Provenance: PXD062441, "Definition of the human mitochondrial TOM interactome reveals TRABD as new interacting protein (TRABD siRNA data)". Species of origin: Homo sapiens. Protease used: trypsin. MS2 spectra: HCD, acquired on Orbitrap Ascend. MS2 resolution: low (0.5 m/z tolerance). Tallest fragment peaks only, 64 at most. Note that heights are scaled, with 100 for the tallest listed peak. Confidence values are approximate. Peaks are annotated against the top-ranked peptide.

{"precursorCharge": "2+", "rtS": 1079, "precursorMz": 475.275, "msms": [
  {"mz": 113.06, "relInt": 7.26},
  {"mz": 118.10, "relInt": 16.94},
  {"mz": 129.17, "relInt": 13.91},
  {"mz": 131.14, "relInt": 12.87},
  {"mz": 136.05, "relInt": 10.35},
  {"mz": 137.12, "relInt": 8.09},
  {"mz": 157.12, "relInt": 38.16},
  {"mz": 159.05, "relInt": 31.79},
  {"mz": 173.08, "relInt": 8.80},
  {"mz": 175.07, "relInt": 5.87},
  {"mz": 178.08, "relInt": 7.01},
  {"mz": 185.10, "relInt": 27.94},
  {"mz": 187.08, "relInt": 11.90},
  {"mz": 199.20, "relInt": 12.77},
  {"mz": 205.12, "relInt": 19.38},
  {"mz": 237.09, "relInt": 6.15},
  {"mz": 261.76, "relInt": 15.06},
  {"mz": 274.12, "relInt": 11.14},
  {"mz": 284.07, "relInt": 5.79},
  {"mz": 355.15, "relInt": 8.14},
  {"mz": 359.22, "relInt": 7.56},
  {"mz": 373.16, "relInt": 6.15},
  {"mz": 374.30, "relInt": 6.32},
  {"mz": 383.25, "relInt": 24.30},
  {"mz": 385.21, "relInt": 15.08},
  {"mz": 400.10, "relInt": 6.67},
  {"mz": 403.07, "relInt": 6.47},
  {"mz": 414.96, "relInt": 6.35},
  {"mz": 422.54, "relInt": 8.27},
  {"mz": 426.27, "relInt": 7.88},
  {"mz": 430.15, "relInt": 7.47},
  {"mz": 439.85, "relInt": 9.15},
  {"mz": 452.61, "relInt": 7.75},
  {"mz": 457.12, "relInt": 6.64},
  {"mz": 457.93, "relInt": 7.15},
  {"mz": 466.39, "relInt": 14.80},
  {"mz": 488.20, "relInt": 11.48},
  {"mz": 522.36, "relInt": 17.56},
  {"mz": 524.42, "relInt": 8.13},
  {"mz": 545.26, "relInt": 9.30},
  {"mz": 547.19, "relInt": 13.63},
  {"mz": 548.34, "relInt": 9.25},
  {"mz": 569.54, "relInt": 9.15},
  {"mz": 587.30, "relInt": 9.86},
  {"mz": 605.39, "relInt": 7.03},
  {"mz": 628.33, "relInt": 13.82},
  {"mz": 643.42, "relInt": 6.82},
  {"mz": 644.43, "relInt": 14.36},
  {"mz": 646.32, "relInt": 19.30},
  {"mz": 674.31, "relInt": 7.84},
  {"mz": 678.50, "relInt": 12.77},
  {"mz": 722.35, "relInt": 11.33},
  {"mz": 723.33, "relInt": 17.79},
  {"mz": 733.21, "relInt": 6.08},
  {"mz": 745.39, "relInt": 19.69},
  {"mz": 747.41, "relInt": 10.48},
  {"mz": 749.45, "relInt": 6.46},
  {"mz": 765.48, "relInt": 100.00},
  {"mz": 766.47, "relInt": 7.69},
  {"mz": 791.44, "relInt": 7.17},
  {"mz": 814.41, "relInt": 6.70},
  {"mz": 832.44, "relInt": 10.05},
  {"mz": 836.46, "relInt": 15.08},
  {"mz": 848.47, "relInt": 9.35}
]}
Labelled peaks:
157.12 a2
185.10 y1 or b2
261.76 y4 2+
284.07 y2
383.25 y7 2+ or b8 2+
385.21 y3
439.85 y8 2+
466.39 precursor-H2O 2+
522.36 y4
678.50 y6
747.41 b8-H2O or y7-H2O
765.48 y7
766.47 y7 13C
Possible identities:
* AISGVHTVR(+10.01) 0.99
PTMs: a heavy SILAC label on R9
Theoretical neutral mass: 948.5380 Da
Intensity explained: 36%
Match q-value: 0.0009
Residues the ladder does not order: G4-V5, V8-R9